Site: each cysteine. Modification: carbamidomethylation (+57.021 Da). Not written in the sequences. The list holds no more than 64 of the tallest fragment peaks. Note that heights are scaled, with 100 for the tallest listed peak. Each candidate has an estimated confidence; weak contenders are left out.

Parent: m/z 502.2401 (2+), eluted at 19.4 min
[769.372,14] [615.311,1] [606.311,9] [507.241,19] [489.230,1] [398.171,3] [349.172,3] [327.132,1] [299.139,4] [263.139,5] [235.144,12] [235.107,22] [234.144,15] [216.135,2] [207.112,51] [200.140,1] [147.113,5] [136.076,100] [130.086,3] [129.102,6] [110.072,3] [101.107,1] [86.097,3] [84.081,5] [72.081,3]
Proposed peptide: AYYVGTDSK
Assignment confidence: very high, 99%
Calculated monoisotopic mass: 1002.4658 Da; Error: -0.2 ppm; Cleavages seen: 6 of 8; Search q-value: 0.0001; Protein: D-galactose/methyl-galactoside binding periplasmic protein MglB (mglB, P0AEE5); Order taken from the database: A1-Y2, G5-T6
Fragment assignments: 72.08 immonium V, 84.08 immonium K-NH3, 101.11 immonium K, 129.10 y1-H2O, 130.09 y1-NH3, 136.08 immonium Y, 147.11 y1, 207.11 a2, 216.14 y2-H2O, 234.14 y2, 235.11 b2, 235.14 internal YV-CO, 263.14 internal YV, 299.14 internal YY-CO, 327.13 internal YY, 349.17 y3, 398.17 b3, 489.23 y5-H2O, 507.24 y5, 606.31 y6, 769.37 y7

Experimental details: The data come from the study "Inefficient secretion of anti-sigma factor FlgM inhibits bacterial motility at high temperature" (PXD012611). The biological material was derived from Escherichia coli. The sample: run type: fraction series; material: cells; pool: peptides of all growth temperatures (37°C and 42°C); extract: high pH reversed-phase peptide fraction. Proteolysis: trypsin. The experiment used Q Exactive as its mass spectrometer.